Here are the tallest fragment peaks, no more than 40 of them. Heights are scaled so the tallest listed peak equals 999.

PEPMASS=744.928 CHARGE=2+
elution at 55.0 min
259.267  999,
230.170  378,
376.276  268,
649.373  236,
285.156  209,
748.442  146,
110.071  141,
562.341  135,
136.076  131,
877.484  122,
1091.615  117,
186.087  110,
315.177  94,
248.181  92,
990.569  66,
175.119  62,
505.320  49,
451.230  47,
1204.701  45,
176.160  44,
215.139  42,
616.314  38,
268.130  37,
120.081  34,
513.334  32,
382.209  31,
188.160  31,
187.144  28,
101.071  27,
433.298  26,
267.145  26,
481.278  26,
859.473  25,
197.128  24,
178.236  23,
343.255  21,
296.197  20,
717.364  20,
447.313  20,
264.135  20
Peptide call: NAVITLEVSGEK(tmt)
Certainty: 99%
Chemical formula: C62[13C]4H114N15[15N]O22 | Matched intensity: 49% | Observed mass: 1487.841 Da | Order not shown by the fragments: N1-A2
Peak labels: 186.087 = b2 | 230.170 = intact tag | 267.145 = b3-H2O | 268.130 = b3-NH3 | 285.156 = b3 | 376.276 = y1 | 481.278 = b5-H2O | 505.320 = y2 | 562.341 = y3 | 649.373 = y4 | 748.442 = y5 | 859.473 = y6-H2O | 877.484 = y6 | 990.569 = y7 | 1091.615 = y8 | 1204.701 = y9

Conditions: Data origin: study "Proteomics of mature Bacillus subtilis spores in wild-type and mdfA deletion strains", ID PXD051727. Sample organism: Bacillus subtilis PY79. Conditions of this sample: strain: PY79; material: mature spores; extract: high pH reversed-phase peptide fraction; fraction: 2. The proteins underwent trypsin digestion. The data come from Orbitrap Fusion.